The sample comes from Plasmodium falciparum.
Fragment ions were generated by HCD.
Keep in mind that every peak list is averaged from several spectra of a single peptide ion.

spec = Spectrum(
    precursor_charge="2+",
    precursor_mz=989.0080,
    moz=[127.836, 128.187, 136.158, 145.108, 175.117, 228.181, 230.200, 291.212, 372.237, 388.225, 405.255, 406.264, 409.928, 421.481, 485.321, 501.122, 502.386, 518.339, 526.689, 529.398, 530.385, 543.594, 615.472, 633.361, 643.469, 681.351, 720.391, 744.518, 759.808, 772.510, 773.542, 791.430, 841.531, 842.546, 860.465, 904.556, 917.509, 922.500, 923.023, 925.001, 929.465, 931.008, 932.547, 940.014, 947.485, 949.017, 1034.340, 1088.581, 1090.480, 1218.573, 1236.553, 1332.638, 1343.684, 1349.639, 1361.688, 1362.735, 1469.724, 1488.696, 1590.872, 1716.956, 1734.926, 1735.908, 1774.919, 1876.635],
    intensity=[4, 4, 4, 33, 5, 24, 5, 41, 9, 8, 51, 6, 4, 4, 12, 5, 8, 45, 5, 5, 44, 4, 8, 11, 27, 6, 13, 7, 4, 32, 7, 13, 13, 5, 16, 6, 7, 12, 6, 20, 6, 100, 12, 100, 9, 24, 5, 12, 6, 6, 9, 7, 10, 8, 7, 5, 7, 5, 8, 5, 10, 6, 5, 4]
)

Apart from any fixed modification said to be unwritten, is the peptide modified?
Yes. Present: an iTRAQ 4-plex tag on the N-terminus, an iTRAQ 4-plex tag on K2, carbamidomethylation on C5, phosphorylation on S7 and an iTRAQ 4-plex tag on K13.

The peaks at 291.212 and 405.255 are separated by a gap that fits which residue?
The match is asparagine (N): gap 114.043, residue mass 114.043.

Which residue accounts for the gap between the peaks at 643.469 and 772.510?
Spacing 129.041 -> glutamate (E), residue mass 129.043.

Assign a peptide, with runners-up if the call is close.
(+144.10)-LK(+144.10)LEC(+57.02)SS(+79.97)ASDINK(+144.10)
Confidence in the match: 0.90
Other candidates: (+144.10)-LK(+144.10)LEC(+57.02)S(+79.97)SASDINK(+144.10) (0.05)
The site of the modification is ambiguous.

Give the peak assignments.
* 145.108 = cleaved tag
* 230.200 = a1
* 291.212 = y1
* 388.225 = y2-NH3
* 405.255 = y2
* 406.264 = y2 13C
* 502.386 = a2
* 518.339 = y3
* 530.385 = b2
* 615.472 = a3
* 633.361 = y4
* 643.469 = b3
* 681.351 = b10-H3PO4(2+)
* 720.391 = y5
* 744.518 = a4
* 772.510 = b4
* 791.430 = y6
* 904.556 = a5
* 932.547 = b5
* 940.014 = precursor-H3PO4(2+)
* 947.485 = y8-H3PO4
* 1088.581 = b7-H3PO4
* 1236.553 = y10-H3PO4
* 1349.639 = y11-H3PO4
* 1361.688 = b10-H3PO4

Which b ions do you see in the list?
b2, b3, b4 and b5.

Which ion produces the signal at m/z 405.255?
mz=405.255; ion=y2; description=the last 2 residues (NK), charge 1+